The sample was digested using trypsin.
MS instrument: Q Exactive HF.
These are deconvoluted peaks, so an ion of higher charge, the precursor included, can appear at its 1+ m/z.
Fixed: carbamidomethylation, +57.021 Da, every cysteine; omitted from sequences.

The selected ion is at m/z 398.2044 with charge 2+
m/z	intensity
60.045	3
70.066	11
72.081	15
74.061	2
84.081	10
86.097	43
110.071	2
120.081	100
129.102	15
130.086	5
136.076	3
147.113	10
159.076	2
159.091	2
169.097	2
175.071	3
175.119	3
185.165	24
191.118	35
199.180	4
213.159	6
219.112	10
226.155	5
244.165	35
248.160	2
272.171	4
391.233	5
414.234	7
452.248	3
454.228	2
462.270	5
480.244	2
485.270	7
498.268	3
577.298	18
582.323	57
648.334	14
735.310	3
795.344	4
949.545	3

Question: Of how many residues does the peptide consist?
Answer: The peptide is 7 residues long.

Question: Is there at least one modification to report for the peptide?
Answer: Yes, specifically deamidation on N3.

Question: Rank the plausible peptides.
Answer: FAN(deam)AFPK (prob. 99%)

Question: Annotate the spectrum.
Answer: [(70.07, "imm P"), (84.08, "imm K-NH3"), (120.08, "imm F"), (129.10, "y1-H2O"), (130.09, "y1-NH3"), (147.11, "y1"), (191.12, "a2"), (219.11, "b2"), (226.16, "y2-H2O"), (244.17, "y2"), (391.23, "y3"), (462.27, "y4"), (577.30, "y5"), (648.33, "y6")]

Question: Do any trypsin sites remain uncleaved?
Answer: None.

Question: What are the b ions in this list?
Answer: b2.

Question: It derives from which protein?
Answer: Calmodulin calcium-dependent NAD kinase (NADKC, Q0WUY1), residues 426 to 432 (shared; other genes: 4).

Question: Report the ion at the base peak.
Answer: The peak at m/z 120.081 is assigned to imm F, which represents the immonium ion of phenylalanine.